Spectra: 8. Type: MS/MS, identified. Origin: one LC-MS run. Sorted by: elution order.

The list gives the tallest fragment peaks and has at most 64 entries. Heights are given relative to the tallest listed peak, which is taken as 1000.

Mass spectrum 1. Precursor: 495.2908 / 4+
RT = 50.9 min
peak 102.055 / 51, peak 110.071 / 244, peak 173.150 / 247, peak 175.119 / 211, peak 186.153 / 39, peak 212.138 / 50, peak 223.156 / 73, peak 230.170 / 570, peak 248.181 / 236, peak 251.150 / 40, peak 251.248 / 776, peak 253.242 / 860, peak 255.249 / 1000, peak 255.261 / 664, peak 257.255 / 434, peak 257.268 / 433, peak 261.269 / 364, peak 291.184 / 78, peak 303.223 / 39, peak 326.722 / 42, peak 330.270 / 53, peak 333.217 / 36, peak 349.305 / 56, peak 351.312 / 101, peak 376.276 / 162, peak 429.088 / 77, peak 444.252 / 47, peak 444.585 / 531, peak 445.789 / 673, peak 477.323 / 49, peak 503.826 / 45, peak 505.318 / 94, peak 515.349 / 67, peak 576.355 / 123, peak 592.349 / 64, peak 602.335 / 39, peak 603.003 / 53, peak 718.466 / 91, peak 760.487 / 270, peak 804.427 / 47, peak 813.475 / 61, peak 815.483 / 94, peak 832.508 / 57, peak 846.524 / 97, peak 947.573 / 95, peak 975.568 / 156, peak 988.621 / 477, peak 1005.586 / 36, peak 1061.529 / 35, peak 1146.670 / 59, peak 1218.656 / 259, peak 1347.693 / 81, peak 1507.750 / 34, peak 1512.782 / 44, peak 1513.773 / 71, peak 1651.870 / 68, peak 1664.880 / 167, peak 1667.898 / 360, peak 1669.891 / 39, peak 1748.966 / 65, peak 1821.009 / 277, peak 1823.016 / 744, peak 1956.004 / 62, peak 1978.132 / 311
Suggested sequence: (tmt)-MK(tmt)QEQDEVK(tmt)R (0.90)
Intensity explained: 18%
Protein match: Calreticulin (A0A3Q2G0E5)
Explained peaks: immonium E = 102.055 | y1 = 175.119 | cleaved tag = 230.170 | a1 = 333.217 | y2-NH3 = 515.349 | b2 = 718.466 | y4 = 760.487 | b3 = 846.524 | a4 = 947.573 | b4 = 975.568 | b6 = 1218.656 | b7 = 1347.693 | precursor = 1978.132

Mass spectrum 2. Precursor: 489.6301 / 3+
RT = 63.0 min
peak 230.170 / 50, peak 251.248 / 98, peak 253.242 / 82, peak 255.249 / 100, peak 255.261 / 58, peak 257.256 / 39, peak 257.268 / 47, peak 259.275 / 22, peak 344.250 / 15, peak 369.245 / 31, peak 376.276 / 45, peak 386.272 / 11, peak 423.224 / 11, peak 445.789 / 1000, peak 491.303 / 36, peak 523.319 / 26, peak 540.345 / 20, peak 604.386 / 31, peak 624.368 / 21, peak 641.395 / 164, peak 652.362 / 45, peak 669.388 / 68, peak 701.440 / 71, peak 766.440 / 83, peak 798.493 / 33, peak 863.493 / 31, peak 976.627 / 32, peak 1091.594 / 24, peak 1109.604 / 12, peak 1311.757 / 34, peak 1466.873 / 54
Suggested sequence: (tmt)-RPGEPPLDK(tmt) (0.99)
Intensity explained: 33%
Protein match: Cytochrome P450 family 8 subfamily B member 1, tandem duplicate 2 (A0A3Q2ECB1)
Explained peaks: cleaved tag = 230.170 | y1 = 376.276 | b1 = 386.272 | internal PPLD = 423.224 | y2 = 491.303 | b3-NH3 = 523.319 | b3 = 540.345 | y3 = 604.386 | a4 = 641.395 | b4-NH3 = 652.362 | b4 = 669.388 | y4 = 701.440 | b5 = 766.440 | y5 = 798.493 | b6 = 863.493 | precursor = 1466.873

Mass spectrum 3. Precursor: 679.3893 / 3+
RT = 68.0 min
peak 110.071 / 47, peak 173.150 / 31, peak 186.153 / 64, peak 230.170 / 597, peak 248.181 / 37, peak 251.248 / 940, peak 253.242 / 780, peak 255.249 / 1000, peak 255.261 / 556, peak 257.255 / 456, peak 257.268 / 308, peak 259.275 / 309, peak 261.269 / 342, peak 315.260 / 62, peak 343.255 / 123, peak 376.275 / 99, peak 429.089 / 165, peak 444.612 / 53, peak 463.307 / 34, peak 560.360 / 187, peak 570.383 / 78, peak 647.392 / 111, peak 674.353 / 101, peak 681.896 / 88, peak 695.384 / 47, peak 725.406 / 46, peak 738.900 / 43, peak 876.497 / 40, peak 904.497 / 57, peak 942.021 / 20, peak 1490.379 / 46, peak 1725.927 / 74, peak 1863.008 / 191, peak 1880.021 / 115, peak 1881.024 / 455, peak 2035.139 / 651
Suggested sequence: (tmt)-LSEDEK(tmt)TQSPSK(tmt) (0.90)
Intensity explained: 18%
Protein match: Adenosine kinase (A0A3Q2DBL2)
Explained peaks: cleaved tag = 230.170 | a1 = 315.260 | b1 = 343.255 | y1 = 376.275 | y2 = 463.307 | y3 = 560.360 | y4 = 647.392 | b4 = 674.353 | y8 2+ = 681.896 | b8 2+ = 695.384 | b9 2+ = 738.900 | y6 = 876.497

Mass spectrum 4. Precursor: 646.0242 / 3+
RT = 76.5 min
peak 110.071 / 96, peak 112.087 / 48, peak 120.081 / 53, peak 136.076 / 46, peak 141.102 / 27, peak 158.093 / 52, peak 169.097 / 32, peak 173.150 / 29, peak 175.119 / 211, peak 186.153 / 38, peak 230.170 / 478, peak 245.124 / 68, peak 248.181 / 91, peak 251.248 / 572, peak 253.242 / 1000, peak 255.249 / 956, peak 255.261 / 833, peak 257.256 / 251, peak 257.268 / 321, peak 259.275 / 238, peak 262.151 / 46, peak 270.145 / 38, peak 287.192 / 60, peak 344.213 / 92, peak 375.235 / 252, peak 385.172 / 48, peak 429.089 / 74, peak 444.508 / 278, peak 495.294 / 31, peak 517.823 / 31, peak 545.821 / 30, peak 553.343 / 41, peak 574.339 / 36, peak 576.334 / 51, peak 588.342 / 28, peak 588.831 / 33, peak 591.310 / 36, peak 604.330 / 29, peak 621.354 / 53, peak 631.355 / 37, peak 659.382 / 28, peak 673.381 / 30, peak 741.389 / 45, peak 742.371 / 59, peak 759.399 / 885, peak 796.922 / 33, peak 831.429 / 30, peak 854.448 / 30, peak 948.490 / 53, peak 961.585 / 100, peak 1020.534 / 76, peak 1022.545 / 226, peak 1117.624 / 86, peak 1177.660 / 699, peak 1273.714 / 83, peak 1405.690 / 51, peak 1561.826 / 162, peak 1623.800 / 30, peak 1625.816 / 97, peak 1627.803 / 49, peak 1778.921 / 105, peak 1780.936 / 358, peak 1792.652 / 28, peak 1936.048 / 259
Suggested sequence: (tmt)-GGPYK(tmt)TDPATDLSR (0.99)
Intensity explained: 37%
Protein match: Terpene cyclase/mutase family member (A0A3Q2GRI9)
Explained peaks: immonium R-NH3 = 112.087 | immonium Y = 136.076 | y1-NH3 = 158.093 | y1 = 175.119 | cleaved tag = 230.170 | y2-NH3 = 245.124 | y2 = 262.151 | internal PAT = 270.145 | b1 = 287.192 | b2 = 344.213 | y3 = 375.235 | internal TDPA = 385.172 | internal K(tmt)TD = 574.339 | a4 = 576.334 | y5 = 591.310 | b4 = 604.330 | b9 2+ = 673.381 | y7-H2O = 741.389 | y7-NH3 = 742.371 | y7 = 759.399 | y12 2+ = 796.922 | b5 = 961.585 | b7 = 1177.660 | b11 = 1561.826 | precursor = 1936.048

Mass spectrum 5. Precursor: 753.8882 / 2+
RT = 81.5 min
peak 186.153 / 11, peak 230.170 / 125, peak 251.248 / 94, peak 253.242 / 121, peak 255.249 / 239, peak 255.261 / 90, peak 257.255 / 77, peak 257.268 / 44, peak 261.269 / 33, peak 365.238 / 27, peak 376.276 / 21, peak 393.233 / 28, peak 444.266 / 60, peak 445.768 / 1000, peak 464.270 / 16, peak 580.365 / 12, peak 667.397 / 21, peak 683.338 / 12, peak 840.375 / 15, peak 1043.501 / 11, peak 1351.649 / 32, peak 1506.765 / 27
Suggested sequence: (tmt)-YASC(cam)ESGFK(tmt) (0.90)
Intensity explained: 14%
Explained peaks: cleaved tag = 230.170 | a1 = 365.238 | y1 = 376.276 | b1 = 393.233 | b2 = 464.270 | y3 = 580.365 | y4 = 667.397 | b5 = 840.375 | y7 = 1043.501 | precursor = 1506.765

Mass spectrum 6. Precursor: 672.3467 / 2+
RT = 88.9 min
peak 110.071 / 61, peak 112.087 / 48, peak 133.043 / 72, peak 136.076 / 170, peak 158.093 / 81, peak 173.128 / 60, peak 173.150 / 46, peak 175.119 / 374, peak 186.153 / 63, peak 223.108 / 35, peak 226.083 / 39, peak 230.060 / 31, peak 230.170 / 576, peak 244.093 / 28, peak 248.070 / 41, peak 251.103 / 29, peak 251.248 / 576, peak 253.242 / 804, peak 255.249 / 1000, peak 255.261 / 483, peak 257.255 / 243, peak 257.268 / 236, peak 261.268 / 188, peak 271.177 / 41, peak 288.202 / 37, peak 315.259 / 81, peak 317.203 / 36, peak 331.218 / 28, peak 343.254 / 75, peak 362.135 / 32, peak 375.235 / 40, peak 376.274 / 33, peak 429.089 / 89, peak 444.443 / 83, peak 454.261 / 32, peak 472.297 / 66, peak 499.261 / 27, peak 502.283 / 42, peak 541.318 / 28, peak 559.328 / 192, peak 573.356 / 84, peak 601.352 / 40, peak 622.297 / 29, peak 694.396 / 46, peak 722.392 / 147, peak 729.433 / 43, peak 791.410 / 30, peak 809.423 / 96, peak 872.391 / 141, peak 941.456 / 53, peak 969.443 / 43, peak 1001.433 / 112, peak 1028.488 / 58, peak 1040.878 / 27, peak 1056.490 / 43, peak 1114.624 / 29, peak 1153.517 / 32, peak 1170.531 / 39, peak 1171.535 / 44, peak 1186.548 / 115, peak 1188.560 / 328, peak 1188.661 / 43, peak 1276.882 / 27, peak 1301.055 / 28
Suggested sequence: (tmt)-LESYSC(cam)SLR (0.99)
Intensity explained: 33%
Explained peaks: immonium R-NH3 = 112.087 | immonium C(cam) = 133.043 | immonium Y = 136.076 | y1-NH3 = 158.093 | y1 = 175.119 | cleaved tag = 230.170 | y2-NH3 = 271.177 | y2 = 288.202 | a1 = 315.259 | b1 = 343.254 | y3 = 375.235 | b2 = 472.297 | b3-H2O = 541.318 | b3 = 559.328 | y5 = 622.297 | a4 = 694.396 | b4 = 722.392 | b5-H2O = 791.410 | b5 = 809.423 | y7 = 872.391 | y8 = 1001.433 | a7 = 1028.488 | b7 = 1056.490

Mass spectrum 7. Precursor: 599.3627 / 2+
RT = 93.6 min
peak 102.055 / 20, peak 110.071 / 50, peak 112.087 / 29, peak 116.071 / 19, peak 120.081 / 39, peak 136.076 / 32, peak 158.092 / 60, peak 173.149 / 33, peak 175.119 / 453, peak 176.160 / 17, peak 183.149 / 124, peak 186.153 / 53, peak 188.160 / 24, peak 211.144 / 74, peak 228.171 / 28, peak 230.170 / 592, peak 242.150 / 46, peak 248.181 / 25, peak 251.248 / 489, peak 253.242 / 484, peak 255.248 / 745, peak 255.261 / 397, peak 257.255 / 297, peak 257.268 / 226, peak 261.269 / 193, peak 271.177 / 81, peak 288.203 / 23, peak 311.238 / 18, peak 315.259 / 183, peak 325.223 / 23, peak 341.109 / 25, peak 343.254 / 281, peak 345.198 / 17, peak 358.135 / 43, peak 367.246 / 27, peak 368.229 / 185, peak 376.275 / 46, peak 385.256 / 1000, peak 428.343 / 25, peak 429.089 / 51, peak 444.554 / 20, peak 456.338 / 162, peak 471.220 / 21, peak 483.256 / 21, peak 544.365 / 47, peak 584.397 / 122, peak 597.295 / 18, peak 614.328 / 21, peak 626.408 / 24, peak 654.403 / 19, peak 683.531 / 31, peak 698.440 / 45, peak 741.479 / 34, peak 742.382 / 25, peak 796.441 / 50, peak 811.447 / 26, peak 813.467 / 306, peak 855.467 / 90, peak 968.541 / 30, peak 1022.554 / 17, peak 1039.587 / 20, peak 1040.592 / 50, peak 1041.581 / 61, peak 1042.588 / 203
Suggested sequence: (tmt)-IIQNDPLR (0.99)
Intensity explained: 48%
Explained peaks: immonium R-NH3 = 112.087 | y1-NH3 = 158.092 | y1 = 175.119 | cleaved tag = 230.170 | y2-NH3 = 271.177 | y2 = 288.203 | a1 = 315.259 | b1 = 343.254 | internal QND = 358.135 | y3-H2O = 367.246 | y3-NH3 = 368.229 | y3 = 385.256 | a2 = 428.343 | b2 = 456.338 | internal IQND = 471.220 | y4-NH3 = 483.256 | b3 = 584.397 | y5-NH3 = 597.295 | y5 = 614.328 | b4 = 698.440 | y6 = 742.382 | b5-NH3 = 796.441 | b5 = 813.467 | y7 = 855.467

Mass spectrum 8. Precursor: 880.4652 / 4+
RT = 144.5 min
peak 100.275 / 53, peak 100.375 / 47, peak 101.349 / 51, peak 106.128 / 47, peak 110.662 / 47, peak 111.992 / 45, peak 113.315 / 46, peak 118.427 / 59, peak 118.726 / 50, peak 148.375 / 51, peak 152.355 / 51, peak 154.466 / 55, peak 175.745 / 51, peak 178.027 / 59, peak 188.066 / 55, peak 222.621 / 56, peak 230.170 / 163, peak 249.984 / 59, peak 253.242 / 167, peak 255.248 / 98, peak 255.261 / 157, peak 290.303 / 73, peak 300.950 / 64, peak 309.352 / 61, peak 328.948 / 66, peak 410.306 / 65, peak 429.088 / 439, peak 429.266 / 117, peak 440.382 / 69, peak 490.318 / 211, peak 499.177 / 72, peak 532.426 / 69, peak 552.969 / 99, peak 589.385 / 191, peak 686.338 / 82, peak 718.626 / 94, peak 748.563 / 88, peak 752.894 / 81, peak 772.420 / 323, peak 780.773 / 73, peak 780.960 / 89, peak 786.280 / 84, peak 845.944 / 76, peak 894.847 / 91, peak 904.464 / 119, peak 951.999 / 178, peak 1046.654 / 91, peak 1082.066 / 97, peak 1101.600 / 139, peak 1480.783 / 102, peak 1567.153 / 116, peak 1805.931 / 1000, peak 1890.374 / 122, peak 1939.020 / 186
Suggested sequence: (tmt)-AQVGELK(tmt)DEDFDPIC(cam)ELGAGNGGVVNK(tmt) (0.90)
Intensity explained: 35%
Protein match: Dual specificity mitogen-activated protein kinase kinase 2 (A0A3Q2D8C9)
Explained peaks: cleaved tag = 230.170 | b2 = 429.266 | y2 = 490.318 | y3 = 589.385 | b10 2+ = 772.420 | b13 2+ = 951.999 | b12 = 1805.931

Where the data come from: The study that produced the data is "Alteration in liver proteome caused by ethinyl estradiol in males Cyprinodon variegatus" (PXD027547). organism=Cyprinodon variegatus. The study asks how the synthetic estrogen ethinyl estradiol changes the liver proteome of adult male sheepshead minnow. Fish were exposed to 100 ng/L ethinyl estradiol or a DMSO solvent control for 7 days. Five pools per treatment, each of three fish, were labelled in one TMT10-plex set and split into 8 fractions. Liver proteins extracted in urea/thiourea/CHAPS by sonication, acetone precipitated, trypsin digested, TMT10-plex labelled, pooled, high-pH reversed-phase fractionated into 8 fractions; nanoLC (EASY-nLC) ESI-MS/MS on LTQ Orbitrap Elite. The sample: run type: fraction series; material: liver; sex: male; TMT mix: 5 ethinyl estradiol 100 ng/L pools and 5 solvent control (DMSO) pools; time: 7 days exposure. Protein digestion was performed with trypsin. Acquisition was done on LTQ Orbitrap Elite.